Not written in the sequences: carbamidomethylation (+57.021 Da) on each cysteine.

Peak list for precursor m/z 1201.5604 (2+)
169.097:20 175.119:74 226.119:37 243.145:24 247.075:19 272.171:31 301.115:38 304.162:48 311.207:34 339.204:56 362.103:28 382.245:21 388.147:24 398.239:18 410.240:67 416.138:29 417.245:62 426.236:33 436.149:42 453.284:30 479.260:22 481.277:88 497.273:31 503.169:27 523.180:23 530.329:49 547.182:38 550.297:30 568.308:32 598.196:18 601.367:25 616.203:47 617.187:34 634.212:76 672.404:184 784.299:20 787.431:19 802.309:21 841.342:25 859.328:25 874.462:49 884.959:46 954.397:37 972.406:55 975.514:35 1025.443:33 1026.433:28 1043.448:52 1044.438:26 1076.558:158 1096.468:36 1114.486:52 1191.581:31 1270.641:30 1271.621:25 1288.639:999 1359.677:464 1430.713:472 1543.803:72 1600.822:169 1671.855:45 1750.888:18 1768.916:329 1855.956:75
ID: MDDGQSPAGLAAPDTTSDAALLER
Reliability: very strong, 99%
Alternatives: none
Chemical formula: C98H160N28O40S
Theoretical neutral mass: 2401.1067 Da
Bond coverage: 21 of 23
Species: Frankia alni
Labelled peaks:
169.097 20 internal PA
175.119 74 y1
226.119 37 internal PAG
243.145 24 ?
247.075 19 b2
272.171 31 ?
301.115 38 internal DGQ
304.162 48 y2
311.207 34 ?
339.204 56 internal PAGL
362.103 28 b3
382.245 21 ?
388.147 24 internal DGQS
398.239 18 ?
410.240 67 internal PAGLA
416.138 29 internal DDGQ
417.245 62 y3
426.236 33 ?
436.149 42 ?
453.284 30 ?
479.260 22 ?
481.277 88 internal PAGLAA
497.273 31 ?
503.169 27 ?
523.180 23 ?
530.329 49 y4
547.182 38 b5
550.297 30 ?
568.308 32 ?
598.196 18 ?
601.367 25 y5
616.203 47 b6-H2O
617.187 34 b6-NH3
634.212 76 b6
672.404 184 y6
784.299 20 b8-H2O
787.431 19 y7
802.309 21 b8
841.342 25 ?
859.328 25 b9
874.462 49 y8
884.959 46 y18++
954.397 37 b10-H2O
972.406 55 b10
975.514 35 y9
1025.443 33 b11-H2O
1026.433 28 ?
1043.448 52 b11
1044.438 26 ?
1076.558 158 y10
1096.468 36 b12-H2O
1114.486 52 b12
1191.581 31 y11
1270.641 30 y12-H2O
1271.621 25 y12-NH3
1288.639 999 y12
1359.677 464 y13
1430.713 472 y14
1543.803 72 y15
1600.822 169 y16
1671.855 45 y17
1750.888 18 y18-H2O
1768.916 329 y18
1855.956 75 y19

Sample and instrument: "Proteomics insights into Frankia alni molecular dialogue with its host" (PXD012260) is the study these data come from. Material from Frankia alni ACN14a was analysed. The sample: strain: ACN14a. Protein digestion was performed with trypsin. MS used: Q Exactive.